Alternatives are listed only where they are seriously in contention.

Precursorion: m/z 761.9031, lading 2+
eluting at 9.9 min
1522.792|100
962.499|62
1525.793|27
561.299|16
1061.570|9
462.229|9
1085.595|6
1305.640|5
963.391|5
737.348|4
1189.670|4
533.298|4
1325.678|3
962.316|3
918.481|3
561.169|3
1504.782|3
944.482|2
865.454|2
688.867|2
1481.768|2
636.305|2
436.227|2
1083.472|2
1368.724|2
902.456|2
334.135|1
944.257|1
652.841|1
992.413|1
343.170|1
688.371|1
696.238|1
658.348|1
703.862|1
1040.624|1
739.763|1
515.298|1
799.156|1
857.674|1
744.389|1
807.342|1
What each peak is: 436.227 y3; 636.305 y5; 737.348 y6; 865.454 y7; 962.499 y8; 1061.570 y9; 1189.670 y10; 652.841 y11^2; 688.371 y12^2; 334.135 b3; 462.229 b4; 561.299 b5; 658.348 b6; 944.482 y8-18; 1522.792 precursor
Putative peptide: FADKVPKTAENFR 0.99
Modifications: none
Formula: C69H107N19O20
Calculated monoisotopic mass: 1521.7940 Da
Bond coverage: 9 of 12
Protein: Peptidyl-prolyl cis-trans isomerase A (Ppia, P17742)
Position in protein: 25-37
Organism: Mus musculus
Measured neutral mass: 1521.792 Da

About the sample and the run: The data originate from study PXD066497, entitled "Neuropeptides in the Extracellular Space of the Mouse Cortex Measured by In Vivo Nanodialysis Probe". The sample was sourced from Mus musculus. Enzyme field: none; sample not digested. The measurements were made on timsTOF Pro.